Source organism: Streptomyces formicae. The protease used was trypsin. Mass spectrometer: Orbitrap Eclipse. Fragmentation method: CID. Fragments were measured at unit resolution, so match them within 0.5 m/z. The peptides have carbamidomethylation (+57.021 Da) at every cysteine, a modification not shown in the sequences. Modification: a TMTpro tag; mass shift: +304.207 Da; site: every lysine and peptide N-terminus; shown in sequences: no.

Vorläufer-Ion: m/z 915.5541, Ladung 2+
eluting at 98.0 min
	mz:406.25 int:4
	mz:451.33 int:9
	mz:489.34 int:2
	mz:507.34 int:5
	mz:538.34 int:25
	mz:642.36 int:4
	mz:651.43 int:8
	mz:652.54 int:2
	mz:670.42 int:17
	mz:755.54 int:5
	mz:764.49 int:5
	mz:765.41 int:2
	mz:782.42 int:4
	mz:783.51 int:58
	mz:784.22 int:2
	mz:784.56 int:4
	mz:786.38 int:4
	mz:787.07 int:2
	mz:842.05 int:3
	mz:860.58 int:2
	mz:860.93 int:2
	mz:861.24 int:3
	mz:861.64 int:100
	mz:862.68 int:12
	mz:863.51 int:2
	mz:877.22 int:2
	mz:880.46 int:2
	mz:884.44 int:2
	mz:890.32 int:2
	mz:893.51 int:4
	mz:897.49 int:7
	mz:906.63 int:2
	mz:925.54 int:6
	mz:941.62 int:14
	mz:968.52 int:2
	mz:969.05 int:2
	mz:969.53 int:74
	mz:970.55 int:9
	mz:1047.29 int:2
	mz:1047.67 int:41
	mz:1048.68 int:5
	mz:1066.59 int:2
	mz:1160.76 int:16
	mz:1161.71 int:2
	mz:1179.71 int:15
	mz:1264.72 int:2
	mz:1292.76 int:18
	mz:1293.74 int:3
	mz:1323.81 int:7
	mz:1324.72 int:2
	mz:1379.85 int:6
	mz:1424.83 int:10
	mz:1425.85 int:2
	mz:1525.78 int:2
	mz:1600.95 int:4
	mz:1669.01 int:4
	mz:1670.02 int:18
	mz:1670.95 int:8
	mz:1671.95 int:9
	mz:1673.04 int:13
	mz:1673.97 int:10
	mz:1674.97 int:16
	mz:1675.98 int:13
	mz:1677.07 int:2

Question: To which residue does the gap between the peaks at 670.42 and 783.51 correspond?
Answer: Observed 113.09, residue mass 113.08, matched to leucine or isoleucine (L/I).

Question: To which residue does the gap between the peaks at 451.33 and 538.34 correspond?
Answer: Gap: 87.01 | Match: serine (S) | Residue mass: 87.03

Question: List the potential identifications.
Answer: TTYLWPLISK
Chance of being right: 99%

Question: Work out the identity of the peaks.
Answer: 861.64 -> y5 | 969.53 -> b5 | 783.51 -> b4 | 1047.67 -> y6 | 538.34 -> y2 | 1292.76 -> b8 | 670.42 -> b3 | 1160.76 -> y7 | 1179.71 -> b7 | 941.62 -> a5 | 862.68 -> y5+i | 1424.83 -> y9 | 451.33 -> y1 | 970.55 -> b5+i | 651.43 -> y3 | 1323.81 -> y8 | 1379.85 -> b9 | 755.54 -> a4 | 764.49 -> y4 | 507.34 -> b2 | 406.25 -> b1 | 642.36 -> a3 | 1293.74 -> b8+i | 906.63 -> prec-H2O²⁺ | 1425.85 -> y9+i | 652.54 -> y3+i | 1324.72 -> y8+i | 489.34 -> b2-H2O | 1066.59 -> b6

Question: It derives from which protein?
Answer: Putative membrane protein (KY5_4048, A0A291QC33), residues 206 to 215.

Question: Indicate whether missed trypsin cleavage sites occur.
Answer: Zero missed sites.

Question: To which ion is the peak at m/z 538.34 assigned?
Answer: For m/z 538.34, the assignment is y2: the last 2 residues (SK), charge 1+.

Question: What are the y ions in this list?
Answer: y1, y2, y3, y4, y5, y6, y7, y8 and y9.